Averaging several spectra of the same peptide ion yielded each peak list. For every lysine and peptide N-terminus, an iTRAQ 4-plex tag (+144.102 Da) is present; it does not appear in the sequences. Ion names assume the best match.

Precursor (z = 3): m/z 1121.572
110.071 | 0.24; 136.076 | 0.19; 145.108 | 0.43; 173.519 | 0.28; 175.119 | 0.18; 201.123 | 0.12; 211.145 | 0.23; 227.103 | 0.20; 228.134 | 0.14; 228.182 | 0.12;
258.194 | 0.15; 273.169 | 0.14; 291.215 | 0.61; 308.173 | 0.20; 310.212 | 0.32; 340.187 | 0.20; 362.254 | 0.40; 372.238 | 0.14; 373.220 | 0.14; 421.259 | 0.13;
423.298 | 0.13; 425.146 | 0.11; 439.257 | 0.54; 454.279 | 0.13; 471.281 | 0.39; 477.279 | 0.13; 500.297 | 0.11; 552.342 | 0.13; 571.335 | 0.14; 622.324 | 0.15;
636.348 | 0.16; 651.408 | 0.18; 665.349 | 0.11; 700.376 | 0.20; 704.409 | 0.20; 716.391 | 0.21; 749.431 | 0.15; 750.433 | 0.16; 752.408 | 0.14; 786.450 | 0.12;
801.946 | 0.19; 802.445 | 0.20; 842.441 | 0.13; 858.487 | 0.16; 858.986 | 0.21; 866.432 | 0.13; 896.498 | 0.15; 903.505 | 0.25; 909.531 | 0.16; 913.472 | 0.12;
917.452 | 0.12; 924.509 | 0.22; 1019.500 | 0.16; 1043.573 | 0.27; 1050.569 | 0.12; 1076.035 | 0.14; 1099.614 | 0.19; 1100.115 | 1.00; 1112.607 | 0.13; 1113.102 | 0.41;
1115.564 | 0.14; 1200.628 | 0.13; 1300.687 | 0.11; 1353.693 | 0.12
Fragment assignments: 291.22 (y1 +K) | 454.28 (y2 +Y) | 842.44 (y6) | 913.47 (y7 +A) | 308.17 (b1 +Y) | 421.26 (b2 +L) | 636.35 (b4 +TN) | 749.43 (b5 +L) | 896.50 (b6 +F) | 752.41 (b10 2+) | 801.95 (b11 2+ +V) | 858.49 (b12 2+ +L) | 1115.56 (parent-H2O 3+) | 136.08 (imm. Y) | 145.11 (tag ion) | 802.45 (b11 2+ iso1) | 858.99 (b12 2+ iso1)
Likeliest peptide: YLTNLFGYDKVLMMNTGAEASETAYK, probability 90%
Chemical formula: C143[13C]9H236N33[15N]3O45S2 | Cleavages seen: 12 of 25 | From protein: Ornithine aminotransferase (OAT, Q6LFH8) | Protein positions: 96-121 | Protein's organism: Plasmodium falciparum | Order not fixed by the main ion series: T3-N4, G7-K10, M13-E19, S21-A24

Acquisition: The sample was sourced from Plasmodium falciparum. Fragment ions were generated by HCD.